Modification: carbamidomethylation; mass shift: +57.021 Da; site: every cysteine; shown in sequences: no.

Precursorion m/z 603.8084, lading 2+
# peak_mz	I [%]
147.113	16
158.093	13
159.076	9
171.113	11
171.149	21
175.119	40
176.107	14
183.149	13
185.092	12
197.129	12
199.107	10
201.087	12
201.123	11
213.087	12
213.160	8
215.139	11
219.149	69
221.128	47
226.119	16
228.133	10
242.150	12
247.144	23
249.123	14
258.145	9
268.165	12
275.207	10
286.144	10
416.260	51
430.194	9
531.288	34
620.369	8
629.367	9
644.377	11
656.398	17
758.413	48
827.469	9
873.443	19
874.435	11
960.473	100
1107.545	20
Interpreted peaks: y1-NH3 158.093 | y1 175.119 | a2 219.149 | internal NI 228.133 | internal LQ 242.150 | b2 247.144 | y3 416.260 | internal SDNI 430.194 | y4 531.288 | y5 644.377 | y6 758.413 | y7 873.443 | y8 960.473 | y9 1107.545
Matches:
#1 VFSDNIDLQR (99%)
Protein: Vacuolar protein 8 (MMYC01_200683, A0A175WDJ1); Measured neutral mass: 1205.602 Da; Specificity: one end was not made by the enzyme

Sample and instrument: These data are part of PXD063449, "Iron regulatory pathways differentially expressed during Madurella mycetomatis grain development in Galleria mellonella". This sample is of Madurella mycetomatis origin. Mycelia grown 7 days in iron-deplete medium, ground in liquid nitrogen, SDS lysis, FASP tryptic digest; 250 ng peptides on Dionex RSLCnano with Q Exactive, 2 h 13 min gradient, Top15 DDA; Proteome Discoverer search. The digesting enzyme was trypsin. Fragment spectra were generated by HCD and measured on Q Exactive.